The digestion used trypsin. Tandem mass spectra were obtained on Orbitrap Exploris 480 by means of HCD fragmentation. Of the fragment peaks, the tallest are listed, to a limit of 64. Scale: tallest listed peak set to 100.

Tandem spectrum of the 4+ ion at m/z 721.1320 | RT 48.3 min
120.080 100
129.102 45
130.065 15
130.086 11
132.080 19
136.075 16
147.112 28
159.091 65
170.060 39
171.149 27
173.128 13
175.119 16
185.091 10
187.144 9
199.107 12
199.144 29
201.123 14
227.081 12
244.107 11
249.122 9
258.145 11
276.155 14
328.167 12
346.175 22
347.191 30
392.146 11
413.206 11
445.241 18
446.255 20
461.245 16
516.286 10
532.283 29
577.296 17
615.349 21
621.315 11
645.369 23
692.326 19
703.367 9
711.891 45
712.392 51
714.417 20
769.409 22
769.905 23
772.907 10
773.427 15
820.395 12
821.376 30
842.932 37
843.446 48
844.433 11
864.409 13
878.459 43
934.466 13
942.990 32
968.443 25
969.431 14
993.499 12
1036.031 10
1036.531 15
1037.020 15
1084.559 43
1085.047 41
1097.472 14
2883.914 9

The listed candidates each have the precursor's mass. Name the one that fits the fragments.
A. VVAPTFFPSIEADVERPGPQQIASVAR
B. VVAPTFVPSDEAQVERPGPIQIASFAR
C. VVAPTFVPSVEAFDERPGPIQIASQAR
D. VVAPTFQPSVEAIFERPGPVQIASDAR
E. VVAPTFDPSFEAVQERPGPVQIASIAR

Candidate C: VVAPTFVPSVEAFDERPGPIQIASQAR. b and y ions that find a matching peak: 3 for A, 7 for B, 14 for C, 3 for D and 3 for E.

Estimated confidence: 99%
Interpreted peaks: 175.119 [y1], 461.245 [y4], 532.283 [y5], 645.369 [y6], 773.427 [y7], 711.891 [y13++], 769.409 [y14++], 878.459 [y16++], 942.990 [y17++], 1036.031 [y19++], 1084.559 [y20++], 199.144 [b2], 615.349 [b6], 714.417 [b7], 934.466 [y17-NH3++], 171.149 [a2], 328.167 [internal PTF-H2O], 346.175 [internal PTF], 392.146 [internal FDE], 413.206 [internal PSVE], 445.241 [internal PTFV], 120.080 [imm. F], 712.392 [y13++ isotope], 769.905 [y14++ isotope], 1036.531 [y19++ isotope]
Another precursor seems to contribute: WGFTKFNADEFEDMVAEK, charge 3, m/z 721.99; its peaks: 147.112 [y1], 244.107 [b2], 276.155 [y2], 347.191 [y3], 692.326 [y6], 821.376 [y7], 968.443 [y8]